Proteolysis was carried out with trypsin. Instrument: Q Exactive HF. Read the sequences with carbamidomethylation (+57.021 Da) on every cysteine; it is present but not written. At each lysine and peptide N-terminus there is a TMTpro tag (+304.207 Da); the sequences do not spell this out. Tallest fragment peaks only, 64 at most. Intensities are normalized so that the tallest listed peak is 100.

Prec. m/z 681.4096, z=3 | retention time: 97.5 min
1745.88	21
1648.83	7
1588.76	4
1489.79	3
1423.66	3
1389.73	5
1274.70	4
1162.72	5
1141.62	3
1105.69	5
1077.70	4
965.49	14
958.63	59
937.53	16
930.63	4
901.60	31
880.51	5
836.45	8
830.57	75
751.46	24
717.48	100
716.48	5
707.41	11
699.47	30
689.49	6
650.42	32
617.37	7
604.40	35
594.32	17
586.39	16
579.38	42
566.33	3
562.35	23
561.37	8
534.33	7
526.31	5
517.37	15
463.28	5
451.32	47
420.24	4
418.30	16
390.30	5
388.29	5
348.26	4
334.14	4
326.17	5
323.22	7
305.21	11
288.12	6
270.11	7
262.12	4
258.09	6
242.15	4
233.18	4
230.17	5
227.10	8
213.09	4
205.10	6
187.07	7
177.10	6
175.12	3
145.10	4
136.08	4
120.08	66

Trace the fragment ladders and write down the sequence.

Precursor m/z 681.4096, charge 3+, neutral mass 2041.207 Da.

The y-ion series, read from the C-terminus, with a start of 19.018 (water plus a proton):
y1 451.32: +432.30 = K(+304.21)
y2 579.38: +128.06 = Q
y3 650.42: +71.04 = A
y4 751.46: +101.04 = T
y5 880.51: +129.05 = E
y6 937.53: +57.02 = G
y8 1141.62: +204.09 = maybe F + G; order not shown
Remainder from the last y ion to MH+: 900.59 = an open gap

b ions, from the N-terminus, starting at a proton (1.007):
b1 418.30: +417.29 = L/I with the terminal +304.21
b2 517.37: +99.07 = V
b3 604.40: +87.03 = S
b4 717.48: +113.08 = L/I
b5 830.57: +113.09 = L/I
b6 901.60: +71.03 = A
b7 958.63: +57.03 = G
b8 1105.69: +147.06 = F
b9 1162.72: +57.03 = G

Record: peptide IVSLLAGFGETAQK, matched; mass 2041.207 Da, calculated. Caveat: nothing in these steps tells L from I.

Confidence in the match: firm
Peak annotations: 451.32 [y1] | 579.38 [y2] | 650.42 [y3] | 751.46 [y4] | 880.51 [y5] | 937.53 [y6] | 1141.62 [y8] | 418.30 [b1] | 517.37 [b2] | 604.40 [b3] | 717.48 [b4] | 830.57 [b5] | 901.60 [b6] | 958.63 [b7] | 1105.69 [b8] | 1162.72 [b9] | 561.37 [y2-H2O] | 562.35 [y2-NH3] | 586.39 [b3-H2O] | 699.47 [b4-H2O] | 390.30 [a1] | 689.49 [a4] | 930.63 [a7] | 1077.70 [a8] | 177.10 [int. GF-CO] | 187.07 [int. GE] | 205.10 [int. GF] | 242.15 [int. LAG] | 262.12 [int. GFG] | 270.11 [int. GET-H2O] | 288.12 [int. GET] | 334.14 [int. FGE] | 120.08 [immonium F] | 305.21 [tag ion]